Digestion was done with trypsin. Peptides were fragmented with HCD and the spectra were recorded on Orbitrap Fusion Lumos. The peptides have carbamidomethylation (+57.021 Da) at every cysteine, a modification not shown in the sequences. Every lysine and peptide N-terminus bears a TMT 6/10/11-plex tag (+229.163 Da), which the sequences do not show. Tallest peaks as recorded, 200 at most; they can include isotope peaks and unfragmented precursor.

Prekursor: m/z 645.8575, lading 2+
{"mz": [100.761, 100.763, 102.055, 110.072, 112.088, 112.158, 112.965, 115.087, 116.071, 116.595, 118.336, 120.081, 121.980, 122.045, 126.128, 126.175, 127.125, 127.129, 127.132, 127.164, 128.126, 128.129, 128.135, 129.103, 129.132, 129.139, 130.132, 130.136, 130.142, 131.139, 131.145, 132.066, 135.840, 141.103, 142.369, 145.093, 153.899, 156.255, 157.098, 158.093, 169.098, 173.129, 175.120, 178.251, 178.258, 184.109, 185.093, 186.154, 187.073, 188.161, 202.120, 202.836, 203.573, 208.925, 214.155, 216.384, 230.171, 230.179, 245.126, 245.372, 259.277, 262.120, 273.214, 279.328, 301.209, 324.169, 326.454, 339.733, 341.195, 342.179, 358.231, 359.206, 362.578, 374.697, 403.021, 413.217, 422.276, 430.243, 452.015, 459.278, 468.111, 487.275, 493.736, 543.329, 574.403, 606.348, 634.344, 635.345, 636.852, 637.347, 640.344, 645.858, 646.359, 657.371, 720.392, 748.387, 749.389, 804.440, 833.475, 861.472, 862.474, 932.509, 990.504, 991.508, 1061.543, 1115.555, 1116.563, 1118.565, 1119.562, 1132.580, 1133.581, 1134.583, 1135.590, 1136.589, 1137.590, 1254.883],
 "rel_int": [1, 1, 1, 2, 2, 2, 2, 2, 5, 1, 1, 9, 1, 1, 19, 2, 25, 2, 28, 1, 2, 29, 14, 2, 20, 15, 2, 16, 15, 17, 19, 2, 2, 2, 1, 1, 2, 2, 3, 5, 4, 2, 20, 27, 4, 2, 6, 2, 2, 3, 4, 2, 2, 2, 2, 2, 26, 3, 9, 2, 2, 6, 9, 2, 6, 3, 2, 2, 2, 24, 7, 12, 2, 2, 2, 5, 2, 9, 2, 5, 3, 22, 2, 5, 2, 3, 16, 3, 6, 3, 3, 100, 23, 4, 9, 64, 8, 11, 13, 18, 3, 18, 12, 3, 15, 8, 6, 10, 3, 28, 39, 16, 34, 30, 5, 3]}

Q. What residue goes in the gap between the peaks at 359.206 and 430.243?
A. It works out to 71.037, which fits alanine (A) (residue mass 71.037).

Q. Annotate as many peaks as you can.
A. 102.06 [imm E], 112.09 [imm R-NH3], 120.08 [imm F], 126.13 [reporter ion], 127.13 [reporter ion], 127.13 [reporter ion], 127.13 [reporter ion], 128.13 [reporter ion], 128.13 [reporter ion], 128.14 [reporter ion], 129.13 [reporter ion], 129.14 [reporter ion], 130.13 [reporter ion], 130.14 [reporter ion], 130.14 [reporter ion], 131.14 [reporter ion], 131.15 [reporter ion], 141.10 [internal-AP-CO], 157.10 [internal-PS-CO], 158.09 [y1-NH3], 169.10 [internal-AP], 175.12 [y1], 185.09 [internal-PS], 187.07 [internal-GE], 230.17 [whole tag], 245.13 [y2-NH3], 262.12 [internal-FN], 273.21 [a1], 301.21 [b1], 341.20 [y3-H2O], 342.18 [y3-NH3], 358.23 [b2], 359.21 [y3], 413.22 [y4-NH3], 430.24 [y4], 459.28 [a3], 487.28 [b3], 543.33 [y5], 606.35 [a4], 634.34 [b4], 635.35 [b4 iso1], 636.85 [prec-H2O++], 640.34 [y6-NH3], 645.86 [prec++], 646.36 [prec++ iso1], 657.37 [y6], 720.39 [a5], 748.39 [b5], 749.39 [b5 iso1], 804.44 [y7], 833.48 [a6], 861.47 [b6], 862.47 [b6 iso1], 932.51 [b7], 990.50 [y9], 991.51 [y9 iso1]

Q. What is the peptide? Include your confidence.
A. AGEFNIAPSR (prob. 0.99)

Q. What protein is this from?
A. Dihydropteroate synthase DHPS (Dhaf_1896, B8FQP7), residues 147 to 156.